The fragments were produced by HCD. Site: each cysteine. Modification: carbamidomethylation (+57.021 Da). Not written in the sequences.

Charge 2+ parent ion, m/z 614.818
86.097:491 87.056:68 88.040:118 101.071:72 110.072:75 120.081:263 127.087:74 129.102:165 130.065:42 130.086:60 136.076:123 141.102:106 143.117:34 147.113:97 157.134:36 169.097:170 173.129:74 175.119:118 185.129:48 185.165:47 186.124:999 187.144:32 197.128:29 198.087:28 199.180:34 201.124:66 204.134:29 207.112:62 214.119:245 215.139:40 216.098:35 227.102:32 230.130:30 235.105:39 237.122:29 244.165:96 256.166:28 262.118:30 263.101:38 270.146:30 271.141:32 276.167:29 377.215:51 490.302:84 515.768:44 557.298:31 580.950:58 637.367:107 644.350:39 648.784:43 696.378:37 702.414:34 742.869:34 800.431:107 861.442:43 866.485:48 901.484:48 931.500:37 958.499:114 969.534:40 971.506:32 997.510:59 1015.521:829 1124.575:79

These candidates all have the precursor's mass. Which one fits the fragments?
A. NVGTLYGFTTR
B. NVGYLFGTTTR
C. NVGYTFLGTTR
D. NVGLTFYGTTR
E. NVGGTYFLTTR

Best fit: E

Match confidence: 99%
Ion assignments:
- imm. L/I, 86.097
- a1+, 87.056
- imm. F, 120.081
- imm. Y, 136.076
- y1+, 175.119
- a2+, 186.124
- internal LT-CO, 187.144
- internal LT-H2O, 197.128
- internal GGT-H2O, 198.087
- b2+, 214.119
- internal LT, 215.139
- internal GGT, 216.098
- b3+, 271.141
- y2+, 276.167
- y3+, 377.215
- y4+, 490.302
- y5+, 637.367
- y6+, 800.431
- y7+, 901.484
- y8+, 958.499
- y9-H2O+, 997.510
- y9+, 1015.521